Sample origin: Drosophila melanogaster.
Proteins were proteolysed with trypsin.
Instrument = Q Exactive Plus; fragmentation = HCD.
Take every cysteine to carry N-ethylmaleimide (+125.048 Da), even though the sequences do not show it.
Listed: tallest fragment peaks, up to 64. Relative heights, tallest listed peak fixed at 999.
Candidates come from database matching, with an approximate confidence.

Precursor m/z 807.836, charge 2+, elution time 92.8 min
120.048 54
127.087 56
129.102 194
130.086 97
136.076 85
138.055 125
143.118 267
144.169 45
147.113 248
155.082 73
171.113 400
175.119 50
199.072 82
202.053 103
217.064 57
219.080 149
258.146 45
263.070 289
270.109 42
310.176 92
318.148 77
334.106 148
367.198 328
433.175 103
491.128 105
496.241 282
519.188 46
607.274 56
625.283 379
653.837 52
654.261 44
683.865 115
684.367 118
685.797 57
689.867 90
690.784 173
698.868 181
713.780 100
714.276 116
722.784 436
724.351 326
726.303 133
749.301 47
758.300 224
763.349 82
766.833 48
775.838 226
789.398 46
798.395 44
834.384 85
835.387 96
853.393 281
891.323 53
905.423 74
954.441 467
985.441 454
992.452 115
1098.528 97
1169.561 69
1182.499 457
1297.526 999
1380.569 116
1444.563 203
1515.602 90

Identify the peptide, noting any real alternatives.
VAM[Oxidation]DCTEVEEGYK [99%]

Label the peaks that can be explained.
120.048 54 ?
127.087 56 ?
129.102 194 y1-H2O+
130.086 97 y1-NH3+
136.076 85 Y immonium
138.055 125 ?
143.118 267 a2+
144.169 45 ?
147.113 248 y1+
155.082 73 ?
171.113 400 b2+
175.119 50 ?
199.072 82 ?
202.053 103 ?
217.064 57 ?
219.080 149 int(AM[Oxidation])
258.146 45 ?
263.070 289 int(M[Oxidation]D)
270.109 42 ?
310.176 92 y2+
318.148 77 b3+
334.106 148 int(AM[Oxidation]D)
367.198 328 y3+
433.175 103 b4+
491.128 105 int(M[Oxidation]DC)
496.241 282 y4+
519.188 46 ?
607.274 56 y5-H2O+
625.283 379 y5+
653.837 52 ?
654.261 44 ?
683.865 115 ?
684.367 118 ?
685.797 57 ?
689.867 90 ?
690.784 173 y11-CH4SO++
698.868 181 ?
713.780 100 y11-H2O++
714.276 116 y11-NH3++
722.784 436 y11++
724.351 326 y6+
726.303 133 y12-CH4SO++
749.301 47 y12-H2O++
758.300 224 y12++
763.349 82 ?
766.833 48 ?
775.838 226 parent-CH4SO++
789.398 46 ?
798.395 44 ?
834.384 85 ?
835.387 96 y7-H2O+
853.393 281 y7+
891.323 53 b7+
905.423 74 ?
954.441 467 y8+
985.441 454 ?
992.452 115 ?
1098.528 97 ?
1169.561 69 ?
1182.499 457 y9+
1297.526 999 y10+
1380.569 116 y11-CH4SO+
1444.563 203 y11+
1515.602 90 y12+

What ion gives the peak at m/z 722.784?
The ion at m/z 722.784 is y11++, corresponding to the last 11 residues (MDCTEVEEGYK), charge 2+.